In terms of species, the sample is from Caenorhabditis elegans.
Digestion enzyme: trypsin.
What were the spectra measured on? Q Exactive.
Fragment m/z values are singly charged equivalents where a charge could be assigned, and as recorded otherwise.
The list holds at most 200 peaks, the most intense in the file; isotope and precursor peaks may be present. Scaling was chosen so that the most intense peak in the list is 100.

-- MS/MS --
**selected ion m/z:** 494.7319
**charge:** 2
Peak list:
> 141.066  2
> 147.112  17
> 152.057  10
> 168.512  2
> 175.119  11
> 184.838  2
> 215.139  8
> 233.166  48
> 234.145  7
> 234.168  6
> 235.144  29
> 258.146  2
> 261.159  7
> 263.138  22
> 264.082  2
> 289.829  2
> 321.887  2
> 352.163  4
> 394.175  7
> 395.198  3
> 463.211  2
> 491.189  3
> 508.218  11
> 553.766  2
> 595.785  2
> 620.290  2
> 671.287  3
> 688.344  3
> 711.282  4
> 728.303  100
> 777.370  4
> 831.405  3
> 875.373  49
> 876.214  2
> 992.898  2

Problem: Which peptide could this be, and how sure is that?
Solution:
#1 IFGYNC[Carbamidomethyl]SK 0.99

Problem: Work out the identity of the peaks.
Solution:
mz,ion
147.112,y1+
233.166,a2+
234.145,y2+
234.168,a2+ 13C
261.159,b2+
394.175,y3+
491.189,y4-NH3+
508.218,y4+
671.287,y5+
711.282,y6-NH3+
728.303,y6+
875.373,y7+

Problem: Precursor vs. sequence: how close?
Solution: By calculation the m/z is 494.7315, which means an error of +0.9 ppm.